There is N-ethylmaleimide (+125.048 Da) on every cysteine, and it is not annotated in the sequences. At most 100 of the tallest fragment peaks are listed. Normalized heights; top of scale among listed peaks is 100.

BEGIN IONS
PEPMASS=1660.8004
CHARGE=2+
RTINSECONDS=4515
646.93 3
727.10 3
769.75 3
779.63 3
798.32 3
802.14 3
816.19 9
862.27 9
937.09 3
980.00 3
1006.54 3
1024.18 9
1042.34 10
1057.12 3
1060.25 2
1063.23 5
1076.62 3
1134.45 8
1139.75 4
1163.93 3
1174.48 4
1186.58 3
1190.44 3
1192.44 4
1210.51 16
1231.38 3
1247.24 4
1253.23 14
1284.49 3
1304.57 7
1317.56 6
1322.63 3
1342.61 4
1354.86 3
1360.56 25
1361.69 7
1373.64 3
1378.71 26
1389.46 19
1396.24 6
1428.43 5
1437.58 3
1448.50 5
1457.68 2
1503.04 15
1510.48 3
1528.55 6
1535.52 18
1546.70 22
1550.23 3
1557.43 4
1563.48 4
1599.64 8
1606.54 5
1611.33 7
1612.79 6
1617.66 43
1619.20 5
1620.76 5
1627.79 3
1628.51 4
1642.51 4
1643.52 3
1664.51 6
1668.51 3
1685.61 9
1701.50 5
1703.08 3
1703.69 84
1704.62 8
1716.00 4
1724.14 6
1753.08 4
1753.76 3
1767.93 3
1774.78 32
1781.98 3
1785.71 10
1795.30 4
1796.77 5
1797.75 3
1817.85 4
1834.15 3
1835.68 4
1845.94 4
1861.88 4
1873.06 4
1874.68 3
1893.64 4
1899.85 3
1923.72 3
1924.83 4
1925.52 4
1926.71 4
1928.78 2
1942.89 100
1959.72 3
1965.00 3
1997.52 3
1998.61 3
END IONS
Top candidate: MLAGGLGSEPEPAPAPAAPASSGGGGGTLSQEEIEK, very strong, 99%
Precursor error: -0.5 ppm
Explained intensity: 64%
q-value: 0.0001
Annotated peaks: b9-H2O 798.32; b9 816.19; y7 862.27; b11 1042.34; y11 1190.44; b13-H2O 1192.44; b13 1210.51; y27++ 1253.23; y13 1304.57; y28++ 1317.56; b15-H2O 1360.56; b15 1378.71; y30++ 1389.46; b16-H2O 1457.68; y33++ 1503.04; y16 1535.52; b17 1546.70; b18-H2O 1599.64; b18 1617.66; y18-H2O 1685.61; y18 1703.69; y18 M+1 1704.62; y19 1774.78; b20 1785.71; y21 1942.89

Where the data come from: The peptides result from digestion with trypsin. Spectra from Orbitrap Fusion Lumos, fragmentation method CID. Fragments were measured at unit resolution, so match them within 0.5 m/z.